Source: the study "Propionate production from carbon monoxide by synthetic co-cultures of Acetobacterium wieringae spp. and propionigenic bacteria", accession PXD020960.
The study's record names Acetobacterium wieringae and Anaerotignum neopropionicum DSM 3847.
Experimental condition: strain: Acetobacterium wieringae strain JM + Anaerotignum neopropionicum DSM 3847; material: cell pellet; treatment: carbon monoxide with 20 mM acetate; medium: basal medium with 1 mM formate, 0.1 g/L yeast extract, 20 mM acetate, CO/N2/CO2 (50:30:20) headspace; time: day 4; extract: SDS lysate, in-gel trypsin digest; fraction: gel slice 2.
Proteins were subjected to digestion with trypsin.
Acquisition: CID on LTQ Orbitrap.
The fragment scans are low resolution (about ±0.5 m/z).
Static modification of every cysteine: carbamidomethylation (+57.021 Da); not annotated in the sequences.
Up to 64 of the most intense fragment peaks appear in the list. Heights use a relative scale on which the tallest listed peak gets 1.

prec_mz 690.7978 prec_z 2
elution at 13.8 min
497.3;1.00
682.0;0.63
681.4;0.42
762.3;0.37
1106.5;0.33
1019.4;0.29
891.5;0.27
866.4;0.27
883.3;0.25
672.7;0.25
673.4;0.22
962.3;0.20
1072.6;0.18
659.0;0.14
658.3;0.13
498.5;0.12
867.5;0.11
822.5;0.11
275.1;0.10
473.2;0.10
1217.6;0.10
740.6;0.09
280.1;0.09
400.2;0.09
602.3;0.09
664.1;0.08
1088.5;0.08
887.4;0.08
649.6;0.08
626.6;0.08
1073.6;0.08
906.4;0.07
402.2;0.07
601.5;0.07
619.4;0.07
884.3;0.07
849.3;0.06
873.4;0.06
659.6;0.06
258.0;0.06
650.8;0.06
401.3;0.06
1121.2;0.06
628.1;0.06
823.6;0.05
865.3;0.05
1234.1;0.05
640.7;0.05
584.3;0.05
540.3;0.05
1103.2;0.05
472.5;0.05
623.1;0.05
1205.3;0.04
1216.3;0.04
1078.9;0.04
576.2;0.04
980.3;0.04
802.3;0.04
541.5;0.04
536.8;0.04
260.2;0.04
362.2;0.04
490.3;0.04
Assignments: 260.2: y2 +LK, 402.2: y4 +AA, 762.3: y7 +ACE, 891.5: y8 +E, 962.3: y9 +A, 1019.4: y10 +G, 1106.5: y11 +S, 275.1: b2 +CN, 362.2: b3 +S, 490.3: b5 +GA, 873.4: y8-H2O, 1088.5: y11-H2O, 258.0: b2-NH3, 682.0: precursor-H2O 2+
Putative peptide: CNSGAEACEAALK, 99%
Mods: only the fixed ones; Formula: C53H89N17O22S2; Calculated mass: 1379.5810 Da; Matched intensity: 32%; Precursor neutral mass: 1379.581 Da; Peptide ends: one end was not made by the enzyme